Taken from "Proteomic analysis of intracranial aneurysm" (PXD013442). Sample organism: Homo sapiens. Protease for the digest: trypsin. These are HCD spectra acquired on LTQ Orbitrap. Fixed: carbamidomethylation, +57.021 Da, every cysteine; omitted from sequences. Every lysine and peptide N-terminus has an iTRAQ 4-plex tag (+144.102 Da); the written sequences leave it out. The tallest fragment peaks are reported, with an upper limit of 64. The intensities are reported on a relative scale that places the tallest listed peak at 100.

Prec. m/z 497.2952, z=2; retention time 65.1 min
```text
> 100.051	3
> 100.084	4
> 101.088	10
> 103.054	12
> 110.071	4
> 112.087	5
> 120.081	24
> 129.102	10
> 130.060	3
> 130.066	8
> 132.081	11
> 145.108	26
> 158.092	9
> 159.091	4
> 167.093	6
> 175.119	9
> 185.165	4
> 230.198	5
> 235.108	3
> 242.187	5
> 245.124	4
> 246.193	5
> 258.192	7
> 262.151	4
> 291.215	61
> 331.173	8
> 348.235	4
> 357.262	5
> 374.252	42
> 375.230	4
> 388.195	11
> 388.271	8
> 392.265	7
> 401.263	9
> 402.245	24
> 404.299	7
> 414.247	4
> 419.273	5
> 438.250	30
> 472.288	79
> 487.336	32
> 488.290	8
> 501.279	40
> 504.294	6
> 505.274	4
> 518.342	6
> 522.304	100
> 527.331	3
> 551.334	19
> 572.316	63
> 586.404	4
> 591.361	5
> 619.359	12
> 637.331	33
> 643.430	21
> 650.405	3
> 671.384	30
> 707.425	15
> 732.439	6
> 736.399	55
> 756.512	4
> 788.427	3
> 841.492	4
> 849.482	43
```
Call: LVDFLSR, probability 0.99
Mods: only the fixed ones | Formula: C43[13C]3H76N11[15N]O12 | Calculated monoisotopic mass: 992.5777 Da | Mass error: -1.8 ppm | Matched intensity: 41% | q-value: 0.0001 | Protein: Collagen alpha-3(VI) chain (COL6A3, P12111) | Precursor neutral mass: 992.576 Da | Stretches of unproven order: none
Matched peaks: 175.119 = y1; 262.151 = y2; 375.230 = y3; 522.304 = y4; 637.331 = y5; 736.399 = y6; 258.192 = b1; 357.262 = b2; 472.288 = b3; 619.359 = b4; 732.439 = b5; 158.092 = y1-NH3; 245.124 = y2-NH3; 504.294 = y4-H2O; 505.274 = y4-NH3; 230.198 = a1; 591.361 = a4; 488.290 = precursor-H2O^2; 112.087 = immonium R-NH3; 120.081 = immonium F; 145.108 = whole tag